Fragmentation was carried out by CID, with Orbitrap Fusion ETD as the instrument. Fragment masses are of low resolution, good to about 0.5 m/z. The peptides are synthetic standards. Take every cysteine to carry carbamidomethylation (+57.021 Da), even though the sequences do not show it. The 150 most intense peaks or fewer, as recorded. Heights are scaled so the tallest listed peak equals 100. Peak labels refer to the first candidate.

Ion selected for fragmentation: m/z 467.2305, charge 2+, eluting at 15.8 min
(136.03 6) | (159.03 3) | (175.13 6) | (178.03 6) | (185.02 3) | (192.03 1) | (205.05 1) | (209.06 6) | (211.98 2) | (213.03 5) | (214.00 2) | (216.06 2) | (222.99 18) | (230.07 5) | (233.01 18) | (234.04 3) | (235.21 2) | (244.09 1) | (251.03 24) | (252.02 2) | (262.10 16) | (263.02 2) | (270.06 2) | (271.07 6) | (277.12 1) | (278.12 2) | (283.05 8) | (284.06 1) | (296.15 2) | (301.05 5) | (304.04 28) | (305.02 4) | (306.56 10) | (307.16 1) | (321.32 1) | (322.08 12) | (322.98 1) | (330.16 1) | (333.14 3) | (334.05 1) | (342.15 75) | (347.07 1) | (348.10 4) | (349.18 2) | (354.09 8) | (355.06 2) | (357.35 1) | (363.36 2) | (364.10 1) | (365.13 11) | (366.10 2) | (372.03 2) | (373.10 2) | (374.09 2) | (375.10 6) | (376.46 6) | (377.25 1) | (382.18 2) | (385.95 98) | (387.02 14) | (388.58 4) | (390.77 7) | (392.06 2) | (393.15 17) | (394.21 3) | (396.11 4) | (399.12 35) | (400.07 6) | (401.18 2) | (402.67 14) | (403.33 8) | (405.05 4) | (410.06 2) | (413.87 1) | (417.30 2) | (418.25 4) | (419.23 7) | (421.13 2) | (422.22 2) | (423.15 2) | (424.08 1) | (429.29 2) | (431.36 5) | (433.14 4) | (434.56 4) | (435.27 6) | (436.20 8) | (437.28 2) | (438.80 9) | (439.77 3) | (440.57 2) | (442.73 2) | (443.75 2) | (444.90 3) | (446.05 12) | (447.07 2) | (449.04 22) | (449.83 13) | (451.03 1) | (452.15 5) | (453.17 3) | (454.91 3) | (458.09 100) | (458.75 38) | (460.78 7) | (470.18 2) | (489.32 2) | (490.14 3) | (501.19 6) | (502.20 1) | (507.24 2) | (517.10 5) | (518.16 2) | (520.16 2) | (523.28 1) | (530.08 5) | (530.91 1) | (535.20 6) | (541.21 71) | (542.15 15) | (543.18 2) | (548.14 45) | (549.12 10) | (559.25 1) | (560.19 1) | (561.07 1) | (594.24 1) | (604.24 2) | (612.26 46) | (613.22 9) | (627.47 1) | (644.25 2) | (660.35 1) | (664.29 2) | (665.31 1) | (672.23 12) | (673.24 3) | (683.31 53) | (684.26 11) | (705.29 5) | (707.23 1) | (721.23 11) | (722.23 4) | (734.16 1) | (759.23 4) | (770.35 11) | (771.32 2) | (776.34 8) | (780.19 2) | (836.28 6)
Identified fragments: 175.13 = y1 | 262.10 = y2 | 399.12 = y3 | 541.21 = y5 | 612.26 = y6 | 306.56 = y6++ | 683.31 = y7 | 342.15 = y7++ | 770.35 = y8 | 385.95 = y8++ | 251.03 = b2 | 322.08 = b3 | 393.15 = b4 | 535.20 = b6 | 672.23 = b7 | 759.23 = b8 | 382.18 = y3-NH3 | 452.15 = y4-H2O | 233.01 = b2-H2O | 304.04 = b3-H2O | 375.10 = b4-H2O | 222.99 = a2 | 365.13 = a4 | 458.09 = precursor-H2O++ | 394.21 = b4 isotope | 400.07 = y3 isotope | 542.15 = y5 isotope | 613.22 = y6 isotope | 673.24 = b7 isotope | 684.26 = y7 isotope | 771.32 = y8 isotope
Candidate peptides:
1) YSAAAAHSR [very strong]
Mods: none; Precursor mass error: +0.0 ppm; Backbone bonds with an ion: 7 of 8; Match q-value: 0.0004; Neutral mass: 932.446 Da; Residues the ladder does not order: none